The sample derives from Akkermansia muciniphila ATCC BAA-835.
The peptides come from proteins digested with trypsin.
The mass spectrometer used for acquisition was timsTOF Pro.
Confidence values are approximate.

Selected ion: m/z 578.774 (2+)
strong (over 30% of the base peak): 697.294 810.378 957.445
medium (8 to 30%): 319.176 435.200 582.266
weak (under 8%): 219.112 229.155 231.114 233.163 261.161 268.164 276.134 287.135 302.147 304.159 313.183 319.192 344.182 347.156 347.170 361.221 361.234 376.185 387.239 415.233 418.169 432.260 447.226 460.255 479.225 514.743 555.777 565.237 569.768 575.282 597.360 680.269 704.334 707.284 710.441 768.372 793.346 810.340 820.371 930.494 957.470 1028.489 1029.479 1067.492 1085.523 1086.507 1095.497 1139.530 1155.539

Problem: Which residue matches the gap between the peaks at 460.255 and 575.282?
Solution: Measured gap 115.027 versus residue mass 115.027: a match to aspartate (D).

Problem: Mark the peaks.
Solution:
- 304.159: y2
- 435.200: y3
- 582.266: y4
- 697.294: y5
- 810.378: y6
- 957.445: y7
- 479.225: y7++
- 1028.489: y8
- 514.743: y8++
- 347.170: b4
- 460.255: b5
- 575.282: b6
- 287.135: y2-NH3
- 418.169: y3-NH3
- 565.237: y4-NH3
- 680.269: y5-NH3
- 793.346: y6-NH3
- 1067.492: y9-H2O
- 704.334: b7-H2O
- 319.176: a4
- 432.260: a5
- 569.768: parent-H2O++
- 219.112: internal AF
- 233.163: internal FL-CO
- 261.161: internal FL
- 276.134: internal GAF
- 376.185: internal FLD

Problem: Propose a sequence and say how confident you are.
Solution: AGAFLDFMER (near certain)

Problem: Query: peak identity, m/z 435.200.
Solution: m/z 435.200 corresponds to y3, i.e. the last 3 residues (MER), charge 1+.

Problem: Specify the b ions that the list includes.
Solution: b4, b5 and b6.

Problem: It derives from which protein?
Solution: threonine ammonia-lyase (Amuc_0585, B2UPE5), residues 456 to 465.

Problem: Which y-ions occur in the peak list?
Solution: y2, y3, y4, y5, y6, y7 and y8.